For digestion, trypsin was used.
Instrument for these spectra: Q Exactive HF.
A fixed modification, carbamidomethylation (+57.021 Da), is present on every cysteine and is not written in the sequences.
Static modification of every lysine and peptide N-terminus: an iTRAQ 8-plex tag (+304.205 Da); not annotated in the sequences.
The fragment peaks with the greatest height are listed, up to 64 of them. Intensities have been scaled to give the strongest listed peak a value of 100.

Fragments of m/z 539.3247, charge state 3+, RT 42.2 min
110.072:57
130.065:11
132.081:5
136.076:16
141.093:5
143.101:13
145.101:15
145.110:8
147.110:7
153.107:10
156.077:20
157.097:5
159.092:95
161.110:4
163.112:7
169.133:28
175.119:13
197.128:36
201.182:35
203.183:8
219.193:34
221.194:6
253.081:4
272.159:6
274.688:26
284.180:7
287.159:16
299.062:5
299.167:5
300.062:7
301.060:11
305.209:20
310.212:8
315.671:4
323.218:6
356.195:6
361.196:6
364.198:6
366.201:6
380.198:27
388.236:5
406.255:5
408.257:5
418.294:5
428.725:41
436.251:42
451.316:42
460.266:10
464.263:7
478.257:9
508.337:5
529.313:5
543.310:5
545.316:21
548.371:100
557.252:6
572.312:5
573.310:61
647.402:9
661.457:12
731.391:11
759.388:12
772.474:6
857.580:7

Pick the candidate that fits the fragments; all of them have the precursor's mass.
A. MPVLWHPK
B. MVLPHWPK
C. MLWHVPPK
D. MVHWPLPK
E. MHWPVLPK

It's E: MHWPVLPK. b and y ions matched: 4 for A, 4 for B, 5 for C, 6 for D and 12 for E.

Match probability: 99%
Matched peaks:
m/z 110.072: imm(H)
m/z 159.092: imm(W)
m/z 169.133: internal PV-CO
m/z 197.128: internal PV
m/z 274.688: y2^2
m/z 287.159: b2^2
m/z 305.209: tag ion
m/z 310.212: internal PVL
m/z 380.198: b3^2
m/z 408.257: a1
m/z 428.725: b4^2
m/z 436.251: b1
m/z 451.316: y1
m/z 478.257: b5^2
m/z 545.316: a2
m/z 548.371: y2
m/z 573.310: b2
m/z 661.457: y3
m/z 731.391: a3
m/z 759.388: b3
m/z 857.580: y5